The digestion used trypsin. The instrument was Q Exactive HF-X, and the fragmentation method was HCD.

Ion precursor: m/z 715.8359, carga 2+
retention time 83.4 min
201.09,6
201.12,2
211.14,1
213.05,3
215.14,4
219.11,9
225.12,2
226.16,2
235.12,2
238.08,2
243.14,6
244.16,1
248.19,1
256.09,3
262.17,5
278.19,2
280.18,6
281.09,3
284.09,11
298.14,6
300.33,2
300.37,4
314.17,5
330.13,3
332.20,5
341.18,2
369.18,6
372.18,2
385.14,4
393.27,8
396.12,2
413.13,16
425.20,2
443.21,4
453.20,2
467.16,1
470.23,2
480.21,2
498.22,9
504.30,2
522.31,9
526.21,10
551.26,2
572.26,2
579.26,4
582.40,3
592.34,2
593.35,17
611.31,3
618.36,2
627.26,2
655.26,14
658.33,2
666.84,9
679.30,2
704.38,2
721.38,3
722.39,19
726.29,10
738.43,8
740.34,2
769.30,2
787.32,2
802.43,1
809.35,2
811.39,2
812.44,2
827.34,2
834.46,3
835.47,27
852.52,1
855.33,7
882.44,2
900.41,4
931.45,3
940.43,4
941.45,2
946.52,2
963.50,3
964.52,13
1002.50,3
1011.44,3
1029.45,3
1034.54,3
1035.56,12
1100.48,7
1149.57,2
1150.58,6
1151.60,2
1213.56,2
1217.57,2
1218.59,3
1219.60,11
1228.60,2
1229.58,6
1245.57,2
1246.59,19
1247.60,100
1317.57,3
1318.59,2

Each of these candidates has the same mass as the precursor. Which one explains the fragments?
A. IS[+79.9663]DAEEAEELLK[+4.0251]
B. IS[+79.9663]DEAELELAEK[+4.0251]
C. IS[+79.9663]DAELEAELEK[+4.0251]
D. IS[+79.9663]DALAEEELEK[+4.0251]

Final answer: C, IS[+79.9663]DAELEAELEK[+4.0251]. The number of matched b and y ions is 8 for A, 8 for B, 13 for C and 10 for D.

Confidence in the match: very high
Marked peaks:
- y2-H2O, 262.17
- y2, 280.18
- b2, 281.09
- b3-H3PO4, 298.14
- int(AEL), 314.17
- int(EAE), 330.13
- b4-H3PO4, 369.18
- int(ELE), 372.18
- y3, 393.27
- b3, 396.12
- int(AELE), 443.21
- b4, 467.16
- b5-H3PO4, 498.22
- y4-H2O, 504.30
- y4, 522.31
- y5, 593.35
- b6-H3PO4, 611.31
- precursor-H3PO4^2, 666.84
- y6-H2O, 704.38
- y6, 722.39
- b7-H3PO4, 740.34
- b8-H3PO4, 811.39
- y7, 835.47
- b9-H3PO4, 940.43
- y8-H2O, 946.52
- y8, 964.52
- y9, 1035.56
- y10, 1150.58
- y11-H3PO4, 1219.60
- y11, 1317.57